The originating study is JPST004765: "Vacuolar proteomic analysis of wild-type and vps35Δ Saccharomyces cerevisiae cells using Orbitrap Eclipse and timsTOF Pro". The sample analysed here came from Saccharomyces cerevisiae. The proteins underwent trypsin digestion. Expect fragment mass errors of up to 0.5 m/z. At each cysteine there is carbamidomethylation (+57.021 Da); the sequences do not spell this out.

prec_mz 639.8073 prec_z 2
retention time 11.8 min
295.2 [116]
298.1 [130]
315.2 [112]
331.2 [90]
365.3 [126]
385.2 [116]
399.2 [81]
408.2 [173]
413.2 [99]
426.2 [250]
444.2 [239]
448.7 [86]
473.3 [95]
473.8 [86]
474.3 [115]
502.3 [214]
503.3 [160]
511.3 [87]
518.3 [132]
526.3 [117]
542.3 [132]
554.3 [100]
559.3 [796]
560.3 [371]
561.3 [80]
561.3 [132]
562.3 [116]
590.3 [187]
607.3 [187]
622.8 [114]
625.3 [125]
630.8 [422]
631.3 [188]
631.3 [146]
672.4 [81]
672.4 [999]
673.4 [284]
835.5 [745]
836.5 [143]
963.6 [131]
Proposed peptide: EDAQYIGHAFK
Probability correct: 99%
Intensity explained: 66%; Cleavages seen: 6 of 10; Organism: Saccharomyces cerevisiae; Termini: one end was not made by the enzyme
Annotation:
298.1 → b3-H2O
365.3 → y3
426.2 → b4-H2O
444.2 → b4
502.3 → y4
542.3 → y5-NH3
559.3 → y5
560.3 → y5 13C
590.3 → b5-NH3
607.3 → b5
630.8 → precursor-H2O^2
672.4 → y6
673.4 → y6 13C
835.5 → y7
836.5 → y7 13C
963.6 → y8